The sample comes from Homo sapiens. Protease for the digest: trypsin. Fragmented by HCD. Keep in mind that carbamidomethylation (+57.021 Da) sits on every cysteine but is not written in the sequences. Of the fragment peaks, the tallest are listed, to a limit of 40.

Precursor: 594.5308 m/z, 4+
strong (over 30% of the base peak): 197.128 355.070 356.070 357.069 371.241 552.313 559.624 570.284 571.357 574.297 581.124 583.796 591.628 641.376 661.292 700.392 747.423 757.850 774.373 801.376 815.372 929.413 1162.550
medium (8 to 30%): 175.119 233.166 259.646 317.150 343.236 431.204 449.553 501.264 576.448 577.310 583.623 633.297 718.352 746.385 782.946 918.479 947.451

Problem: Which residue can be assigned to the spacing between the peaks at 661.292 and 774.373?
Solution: The gap comes to 113.081. The residue that fits is leucine or isoleucine (L/I), residue mass 113.084.

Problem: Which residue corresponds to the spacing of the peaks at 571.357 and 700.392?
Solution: The residue mass of glutamate (E) is 129.043, which matches the gap of 129.035.

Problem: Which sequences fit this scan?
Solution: LRACCISTGGHSQCSESLPVR (confident)

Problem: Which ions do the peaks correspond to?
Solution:
371.241  y3
661.292  b5
571.357  y5
801.376  y15²⁺
1162.550  y10
757.850  y14²⁺
929.413  y17-NH3²⁺
774.373  b6
700.392  y6
431.204  b7²⁺
501.264  b4
746.385  a6
175.119  y1
633.297  a5
947.451  y8

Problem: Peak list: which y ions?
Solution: y1, y3, y5, y6, y8, y10, y14 and y15.